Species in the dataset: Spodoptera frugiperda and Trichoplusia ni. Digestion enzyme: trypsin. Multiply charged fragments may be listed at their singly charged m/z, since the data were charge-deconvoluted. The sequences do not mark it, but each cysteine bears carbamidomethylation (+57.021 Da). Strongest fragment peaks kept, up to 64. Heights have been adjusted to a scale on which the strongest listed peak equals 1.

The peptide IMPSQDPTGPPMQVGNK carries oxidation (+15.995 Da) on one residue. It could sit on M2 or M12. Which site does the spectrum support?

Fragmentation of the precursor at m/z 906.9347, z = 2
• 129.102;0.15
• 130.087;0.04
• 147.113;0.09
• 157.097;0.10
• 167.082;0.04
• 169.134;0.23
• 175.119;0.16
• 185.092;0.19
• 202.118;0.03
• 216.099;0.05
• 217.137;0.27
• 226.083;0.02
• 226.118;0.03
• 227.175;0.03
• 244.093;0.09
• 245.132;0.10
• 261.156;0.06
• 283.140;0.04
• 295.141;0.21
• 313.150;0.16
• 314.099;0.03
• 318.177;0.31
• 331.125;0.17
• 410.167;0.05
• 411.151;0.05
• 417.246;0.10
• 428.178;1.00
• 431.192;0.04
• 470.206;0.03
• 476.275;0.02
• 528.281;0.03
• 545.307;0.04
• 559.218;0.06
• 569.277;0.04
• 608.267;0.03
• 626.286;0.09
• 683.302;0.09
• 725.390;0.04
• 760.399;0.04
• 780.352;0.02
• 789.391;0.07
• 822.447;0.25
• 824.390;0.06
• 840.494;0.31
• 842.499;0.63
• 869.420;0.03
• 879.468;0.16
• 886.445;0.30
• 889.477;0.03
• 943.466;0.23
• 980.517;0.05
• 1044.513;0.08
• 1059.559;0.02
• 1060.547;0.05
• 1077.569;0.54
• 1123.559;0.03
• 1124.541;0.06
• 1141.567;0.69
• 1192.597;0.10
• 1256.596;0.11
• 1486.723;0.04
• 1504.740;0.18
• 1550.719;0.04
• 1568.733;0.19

The evidence from y8 at 886.445, y9 at 943.466 and y11 at 1141.567 fits M12 and not M2. Site assignment: M12 (IMPSQDPTGPPM(ox)QVGNK).

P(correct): 99%
Explained peaks: {"y1-H2O": 129.102, "y1-NH3": 130.087, "y1": 147.113, "a2": 217.137, "b2": 245.132, "y2": 261.156, "PSQ-H2O internal": 295.141, "PSQ internal": 313.150, "y3": 318.177, "SQD internal": 331.125, "y4": 417.246, "PSQD internal": 428.178, "PPM(ox)Q internal": 470.206, "y5-NH3": 528.281, "y5": 545.307, "PPM(ox)QV internal": 569.277, "y7-CH4SO": 725.390, "y7": 789.391, "y8-CH4SO": 822.447, "y8-NH3": 869.420, "y9-CH4SO": 879.468, "y8": 886.445, "y9": 943.466, "y10-CH4SO": 980.517, "y10": 1044.513, "y11-CH4SO": 1077.569, "y11-H2O": 1123.559, "y11-NH3": 1124.541, "y11": 1141.567, "y12-CH4SO": 1192.597, "y12": 1256.596, "y15-CH4SO": 1504.740, "y15-H2O": 1550.719, "y15": 1568.733}